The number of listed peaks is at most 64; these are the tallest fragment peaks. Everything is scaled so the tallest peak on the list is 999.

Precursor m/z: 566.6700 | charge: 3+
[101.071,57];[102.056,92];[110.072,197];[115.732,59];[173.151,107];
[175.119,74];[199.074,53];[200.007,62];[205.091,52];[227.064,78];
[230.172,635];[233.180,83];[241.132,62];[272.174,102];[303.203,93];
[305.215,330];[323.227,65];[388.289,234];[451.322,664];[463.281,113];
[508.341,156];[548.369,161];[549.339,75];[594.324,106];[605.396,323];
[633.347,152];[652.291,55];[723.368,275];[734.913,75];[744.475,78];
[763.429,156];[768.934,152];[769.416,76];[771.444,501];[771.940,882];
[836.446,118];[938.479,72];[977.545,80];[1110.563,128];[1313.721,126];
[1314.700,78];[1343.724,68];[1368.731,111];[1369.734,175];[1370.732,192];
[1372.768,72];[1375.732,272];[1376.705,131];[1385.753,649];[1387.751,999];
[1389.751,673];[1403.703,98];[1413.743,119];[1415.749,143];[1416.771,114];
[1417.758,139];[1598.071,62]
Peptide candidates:
* (tmtpro)-GTMELTRPGK(tmtpro), 0.99
Mods: a TMTpro tag on the N-terminus and a TMTpro tag on K10
Elemental formula: C61[13C]14H130N16[15N]4O21S
Error: +5.3 ppm
Share of listed intensity explained: 21%
Bond coverage: 7 of 9
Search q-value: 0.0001
Protein match: Protein arginine N-methyltransferase 7 (Prmt7, Q922X9)
Species: Mus musculus
Ions assigned:
- immonium E, 102.056
- y_3++, 303.203
- intact tag, 305.215
- y_1+, 451.322
- b_2+, 463.281
- y_2+, 508.341
- b_3+, 594.324
- y_3+, 605.396
- b_4+, 723.368
- y_4-NH3+, 744.475
- b_5+, 836.446

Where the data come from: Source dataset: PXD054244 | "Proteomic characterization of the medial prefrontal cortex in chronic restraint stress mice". organism=Mus musculus. The sample: material: medial prefrontal cortex. Digestion protease: trypsin. What were the spectra measured on? Orbitrap Fusion Lumos.